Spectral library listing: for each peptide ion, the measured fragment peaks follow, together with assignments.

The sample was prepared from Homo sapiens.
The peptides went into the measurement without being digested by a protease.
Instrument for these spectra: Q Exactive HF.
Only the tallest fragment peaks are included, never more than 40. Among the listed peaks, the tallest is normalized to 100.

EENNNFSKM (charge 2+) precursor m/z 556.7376
84.0451: 45 imm E-H2O;
84.0815: 64 imm K-NH3;
86.0971: 11;
87.0560: 10 imm N;
101.0715: 8;
102.0556: 27 a1;
104.0534: 12 imm M;
120.0813: 16 imm F;
129.0662: 7;
129.1026: 100;
136.0759: 15;
150.0586: 18 y1;
165.0547: 7;
167.0817: 6;
182.0816: 15;
195.0766: 17;
198.1241: 6;
213.0872: 19;
216.1346: 27;
229.0935: 15;
231.0977: 26 a2;
241.0818: 22 b2-H2O;
259.0928: 7 b2;
261.1271: 5 y2-NH3;
278.1537: 27 y2;
292.1292: 13;
293.1136: 14;
298.1396: 9;
326.1090: 6;
343.1351: 6 int(NNN);
355.1248: 7 b3-H2O;
365.1848: 21 y3;
452.1432: 6;
487.3040: 6;
512.2524: 12 y4;
549.1583: 10;
566.1852: 9;
626.2982: 7 y5;
854.3831: 8 y7;
1113.5522: 11
Probability correct: 99%

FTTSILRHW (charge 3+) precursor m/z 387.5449
84.0451: 6;
84.0815: 2;
86.0971: 23 imm L/I;
88.0763: 24;
97.0653: 2;
100.1125: 8;
103.0547: 4;
113.0602: 2;
120.0811: 100 imm F;
123.0808: 2;
129.1025: 6;
130.0864: 7;
139.0752: 2;
143.1180: 7;
157.0973: 4;
159.0917: 11 imm W;
169.0861: 2;
173.1287: 7 int(SI-CO);
175.1078: 8 int(TT-CO);
185.0922: 5 int(TT-H2O);
188.0708: 13;
201.1233: 2 int(SI);
203.1027: 2 int(TT);
205.0977: 2 y1;
219.1357: 8;
221.1283: 6 a2;
271.1437: 5;
294.9243: 5;
311.9771: 2;
327.1229: 2;
342.1565: 9 y2;
351.2061: 19;
369.1316: 2;
498.2582: 6 y3;
571.3572: 3;
611.3425: 23 y4;
724.4261: 10 y5;
808.1964: 2;
811.4587: 39 y6;
1198.6655: 2
Probability correct: 99%